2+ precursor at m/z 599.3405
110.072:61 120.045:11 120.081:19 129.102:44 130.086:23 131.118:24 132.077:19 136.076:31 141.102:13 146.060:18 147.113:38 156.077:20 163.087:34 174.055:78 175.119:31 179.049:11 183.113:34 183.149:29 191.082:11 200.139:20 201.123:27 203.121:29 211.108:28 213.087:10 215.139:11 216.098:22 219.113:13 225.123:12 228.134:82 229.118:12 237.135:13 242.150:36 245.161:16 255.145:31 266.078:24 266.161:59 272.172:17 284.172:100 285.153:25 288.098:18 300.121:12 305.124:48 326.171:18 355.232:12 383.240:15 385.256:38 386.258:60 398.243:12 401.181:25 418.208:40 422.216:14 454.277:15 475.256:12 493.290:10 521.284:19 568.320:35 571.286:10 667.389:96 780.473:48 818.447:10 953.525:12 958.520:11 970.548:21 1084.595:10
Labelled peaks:
147.113,y1
284.172,y2
383.240,y3
454.277,y4
568.320,y5
667.389,y6
780.473,y7
970.548,y8
1084.595,y9
228.134,b2
418.208,b3
129.102,y1-H2O
130.086,y1-NH3
266.161,y2-H2O
953.525,y8-NH3
211.108,b2-NH3
401.181,b3-NH3
200.139,a2
398.243,IVNA internal
422.216,NAVH internal
110.072,imm H
Peptide matches:
* INW(+3.99)IVNAVHK	90%
PTMs: oxidation to kynurenine on W3 | Calculated monoisotopic mass: 1196.6666 Da | Precursor error: -0.1 ppm | Explained intensity: 45% | Bonds covered: 9 of 9

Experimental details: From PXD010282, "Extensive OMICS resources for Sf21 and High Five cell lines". The study covers Spodoptera frugiperda and Trichoplusia ni. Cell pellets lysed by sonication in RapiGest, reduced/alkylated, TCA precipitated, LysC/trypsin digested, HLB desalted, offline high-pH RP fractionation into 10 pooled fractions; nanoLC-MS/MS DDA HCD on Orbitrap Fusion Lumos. Recorded for this sample: strain: Sf21; material: cells; extract: tryptic peptides, high pH reversed-phase prefractionated; method: MaxQuant Andromeda peak list, HCD FTMS. Protein digestion was performed with trypsin. Fragment m/z values are singly charged equivalents where a charge could be assigned, and as recorded otherwise.